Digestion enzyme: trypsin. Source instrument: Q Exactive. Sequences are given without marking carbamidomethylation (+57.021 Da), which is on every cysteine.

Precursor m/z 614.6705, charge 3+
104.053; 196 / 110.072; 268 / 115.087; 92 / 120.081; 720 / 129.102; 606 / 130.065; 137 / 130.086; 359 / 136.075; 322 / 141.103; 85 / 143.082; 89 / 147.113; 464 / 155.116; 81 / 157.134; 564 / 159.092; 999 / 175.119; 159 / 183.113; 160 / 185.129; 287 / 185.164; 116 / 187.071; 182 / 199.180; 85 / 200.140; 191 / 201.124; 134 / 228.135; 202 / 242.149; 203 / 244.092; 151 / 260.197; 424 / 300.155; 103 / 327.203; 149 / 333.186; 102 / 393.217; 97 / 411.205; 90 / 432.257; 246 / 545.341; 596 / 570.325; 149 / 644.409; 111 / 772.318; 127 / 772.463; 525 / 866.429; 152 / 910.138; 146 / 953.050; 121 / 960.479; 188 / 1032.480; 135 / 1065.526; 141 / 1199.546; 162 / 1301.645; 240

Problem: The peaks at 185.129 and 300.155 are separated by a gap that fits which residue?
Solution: gap=115.026; residue=aspartate (D); residue mass=115.027

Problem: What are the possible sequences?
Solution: ALDLKPDWMGAVLVSAR
Confidence: almost certain

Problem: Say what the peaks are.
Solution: {"175.119": "y1", "333.186": "y3", "432.257": "y4", "545.341": "y5", "644.409": "y6", "772.463": "y8", "185.129": "b2", "300.155": "b3", "157.134": "a2", "228.135": "internal GAV", "104.053": "imm M", "159.092": "imm W"}

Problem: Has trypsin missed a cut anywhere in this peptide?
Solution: No, none.

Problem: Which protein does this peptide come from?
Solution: Uncharacterized protein (TPE_1640, S5ZNH6, Treponema pedis), residues 99 to 115.

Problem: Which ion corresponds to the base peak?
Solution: m/z 159.092 corresponds to imm W, i.e. the immonium ion of tryptophan.

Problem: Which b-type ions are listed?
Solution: b2 and b3.